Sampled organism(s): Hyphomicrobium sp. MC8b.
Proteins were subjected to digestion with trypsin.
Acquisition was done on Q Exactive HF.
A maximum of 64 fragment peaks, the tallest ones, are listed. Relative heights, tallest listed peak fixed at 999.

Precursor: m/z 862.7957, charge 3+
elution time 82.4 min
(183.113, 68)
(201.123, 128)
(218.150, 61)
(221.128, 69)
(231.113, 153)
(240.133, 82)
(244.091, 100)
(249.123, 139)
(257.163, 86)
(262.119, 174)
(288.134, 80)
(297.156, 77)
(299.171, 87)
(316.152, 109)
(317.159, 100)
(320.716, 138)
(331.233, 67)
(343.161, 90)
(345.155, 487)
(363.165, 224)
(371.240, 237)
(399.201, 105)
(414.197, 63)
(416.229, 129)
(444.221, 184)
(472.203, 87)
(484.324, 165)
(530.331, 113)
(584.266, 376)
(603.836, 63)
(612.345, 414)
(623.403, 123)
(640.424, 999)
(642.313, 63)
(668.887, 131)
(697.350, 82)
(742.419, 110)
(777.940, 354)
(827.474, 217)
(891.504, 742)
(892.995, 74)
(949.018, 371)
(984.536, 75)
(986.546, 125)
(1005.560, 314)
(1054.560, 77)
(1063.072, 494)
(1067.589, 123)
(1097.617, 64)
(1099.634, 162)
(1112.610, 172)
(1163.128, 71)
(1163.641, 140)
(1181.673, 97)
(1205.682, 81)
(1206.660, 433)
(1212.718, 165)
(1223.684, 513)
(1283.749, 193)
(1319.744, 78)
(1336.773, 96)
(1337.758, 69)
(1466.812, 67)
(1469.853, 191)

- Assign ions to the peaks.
  * 640.42 = y(5)+
* 891.50 = y(17)++
* 1223.68 = y(11)+
* 1063.07 = y(20)++
* 345.16 = b(4)-H2O+
* 1206.66 = y(11)-NH3+
* 612.35 = y(11)++
* 584.27 = internal-PGSQVD
* 949.02 = y(18)++
* 777.94 = y(14)++
* 1005.56 = y(19)++
* 371.24 = y(3)+
* 363.17 = b(4)+
* 827.47 = y(15)++
* 444.22 = b(5)-H2O+
* 262.12 = b(3)+
* 1112.61 = y(21)++
* 231.11 = internal-FT-H2O
* 249.12 = internal-FT
* 320.72 = y(5)++
* 668.89 = y(12)++
* 201.12 = internal-TV
* 623.40 = y(5)-NH3+
* 742.42 = y(13)++
* 316.15 = internal-TVD
* 244.09 = internal-DGA
* 1336.77 = y(12)+
* 343.16 = internal-QVD
* 299.17 = internal-GAVA
* 257.16 = y(2)-NH3+
* 1205.68 = y(11)-H2O+
* 1319.74 = y(12)-NH3+
* 1054.56 = y(20)-NH3++
* 1163.13 = y(22)++
* 221.13 = internal-FT-CO
* 183.11 = internal-TV-H2O
* 1466.81 = y(13)-NH3+
* 603.84 = y(11)-NH3++

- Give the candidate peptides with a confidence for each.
  GGFTVDLDGAVAFLPGSQVDIRPVR
How sure: near certain, 99%

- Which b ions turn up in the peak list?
  b3 and b4.

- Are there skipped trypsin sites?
  None were missed.